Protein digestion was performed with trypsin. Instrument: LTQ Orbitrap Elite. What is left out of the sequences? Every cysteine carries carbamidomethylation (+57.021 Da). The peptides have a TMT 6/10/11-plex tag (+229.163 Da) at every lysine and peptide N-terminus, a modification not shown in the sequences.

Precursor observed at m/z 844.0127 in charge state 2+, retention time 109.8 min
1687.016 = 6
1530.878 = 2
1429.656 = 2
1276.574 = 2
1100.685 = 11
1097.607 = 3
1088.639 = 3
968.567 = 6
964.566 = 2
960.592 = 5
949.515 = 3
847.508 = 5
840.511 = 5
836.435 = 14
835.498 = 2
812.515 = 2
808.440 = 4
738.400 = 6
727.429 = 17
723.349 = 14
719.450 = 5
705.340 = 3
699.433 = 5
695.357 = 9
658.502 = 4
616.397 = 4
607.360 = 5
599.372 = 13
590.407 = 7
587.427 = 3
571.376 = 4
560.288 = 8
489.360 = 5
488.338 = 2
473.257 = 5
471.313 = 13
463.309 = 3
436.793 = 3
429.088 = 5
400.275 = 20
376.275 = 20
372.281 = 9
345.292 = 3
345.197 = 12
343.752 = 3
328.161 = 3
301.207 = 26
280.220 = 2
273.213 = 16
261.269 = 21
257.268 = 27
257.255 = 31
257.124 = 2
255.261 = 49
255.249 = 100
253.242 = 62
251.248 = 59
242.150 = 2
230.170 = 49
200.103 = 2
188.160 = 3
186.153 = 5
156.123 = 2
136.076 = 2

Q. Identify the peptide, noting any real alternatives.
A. AVAQQLQETLK
Certainty: secure

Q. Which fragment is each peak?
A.
| m/z | ion |
|---|---|
| 230.170 | cleaved tag |
| 273.213 | a(1) |
| 301.207 | b(1) |
| 328.161 | int(AQQ) |
| 372.281 | a(2) |
| 376.275 | y(1) |
| 400.275 | b(2) |
| 471.313 | b(3) |
| 489.360 | y(2) |
| 571.376 | a(4) |
| 590.407 | y(3) |
| 599.372 | b(4) |
| 699.433 | a(5) |
| 719.450 | y(4) |
| 727.429 | b(5) |
| 812.515 | a(6) |
| 835.498 | precursor-NH3 2+ |
| 840.511 | b(6) |
| 847.508 | y(5) |
| 960.592 | y(6) |
| 968.567 | b(7) |
| 1097.607 | b(8) |
| 1687.016 | precursor |

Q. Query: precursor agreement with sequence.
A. Computed m/z 844.0114, giving +1.6 ppm error.